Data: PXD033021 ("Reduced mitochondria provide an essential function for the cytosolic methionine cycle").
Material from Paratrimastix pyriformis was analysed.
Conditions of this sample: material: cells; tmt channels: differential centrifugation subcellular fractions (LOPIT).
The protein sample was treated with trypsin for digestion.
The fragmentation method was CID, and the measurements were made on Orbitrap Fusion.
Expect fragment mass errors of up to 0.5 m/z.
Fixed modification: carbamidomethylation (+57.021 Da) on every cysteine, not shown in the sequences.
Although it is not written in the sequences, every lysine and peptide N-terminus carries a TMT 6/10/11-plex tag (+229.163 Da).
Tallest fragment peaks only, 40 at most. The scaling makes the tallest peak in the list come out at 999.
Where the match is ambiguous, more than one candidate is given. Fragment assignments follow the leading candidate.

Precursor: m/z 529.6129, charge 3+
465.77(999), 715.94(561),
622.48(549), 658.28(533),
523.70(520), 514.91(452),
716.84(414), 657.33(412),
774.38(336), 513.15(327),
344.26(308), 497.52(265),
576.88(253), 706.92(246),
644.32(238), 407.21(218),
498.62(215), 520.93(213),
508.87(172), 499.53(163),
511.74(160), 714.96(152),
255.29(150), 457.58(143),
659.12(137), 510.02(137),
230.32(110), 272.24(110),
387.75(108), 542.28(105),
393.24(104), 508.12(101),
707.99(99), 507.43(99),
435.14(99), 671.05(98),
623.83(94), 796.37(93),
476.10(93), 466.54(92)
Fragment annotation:
y2+: 272.24
y3+: 435.14
y6+: 774.38
y6++: 387.75
y7++: 465.77
y10++: 622.48
b1+: 344.26
b3+: 542.28
b4+: 657.33
b5++: 407.21
b7++: 513.15
b8++: 576.88
b9++: 658.28
b10++: 706.92
Proposed peptides:
- NPTDRPNQYPR	0.99
Chemical formula: C65[13C]4H108N21[15N]O21
Error: +0.3 ppm
Explained intensity: 48%
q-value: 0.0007
From protein: Telomere-associated protein RIF1 (PAPYR_7866, A0ABQ8UJ42)
Residues the ladder does not order: P2-T3, P6-N7